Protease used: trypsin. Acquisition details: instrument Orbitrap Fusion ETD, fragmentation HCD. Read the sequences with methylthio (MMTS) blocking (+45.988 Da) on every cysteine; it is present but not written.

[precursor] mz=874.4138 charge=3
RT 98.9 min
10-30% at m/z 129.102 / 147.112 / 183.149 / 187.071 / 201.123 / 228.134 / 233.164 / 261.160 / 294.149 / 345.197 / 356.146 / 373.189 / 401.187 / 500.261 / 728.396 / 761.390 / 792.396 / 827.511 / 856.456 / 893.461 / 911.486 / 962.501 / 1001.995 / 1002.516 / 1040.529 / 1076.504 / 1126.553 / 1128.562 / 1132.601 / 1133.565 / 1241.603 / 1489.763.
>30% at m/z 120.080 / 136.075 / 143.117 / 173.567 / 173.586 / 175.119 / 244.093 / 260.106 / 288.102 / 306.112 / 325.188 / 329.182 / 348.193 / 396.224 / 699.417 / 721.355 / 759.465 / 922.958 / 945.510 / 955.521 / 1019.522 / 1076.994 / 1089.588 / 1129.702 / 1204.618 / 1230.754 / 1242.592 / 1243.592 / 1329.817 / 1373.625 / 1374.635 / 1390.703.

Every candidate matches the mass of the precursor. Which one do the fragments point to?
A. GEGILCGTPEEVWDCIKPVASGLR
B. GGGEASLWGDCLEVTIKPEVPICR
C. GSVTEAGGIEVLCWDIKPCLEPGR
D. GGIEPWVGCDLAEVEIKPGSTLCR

A - GEGILCGTPEEVWDCIKPVASGLR. Series b and y, matched ions: 12 for A, 1 for B, 1 for C and 2 for D.

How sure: very high
Peak labels: 175.119 (y1 +R); 699.417 (y7); 827.511 (y8 +K); 1089.588 (y10 +CI); 1204.618 (y11 +D); 1390.703 (y12 +W); 1489.763 (y13 +V); 922.958 (y16^2 +PEE); 1001.995 (y18^2 +GT); 1076.504 (y19^2 +C); 187.071 (b2 +GE); 244.093 (b3 +G); 329.182 (int. ASGL); 356.146 (int. PEE)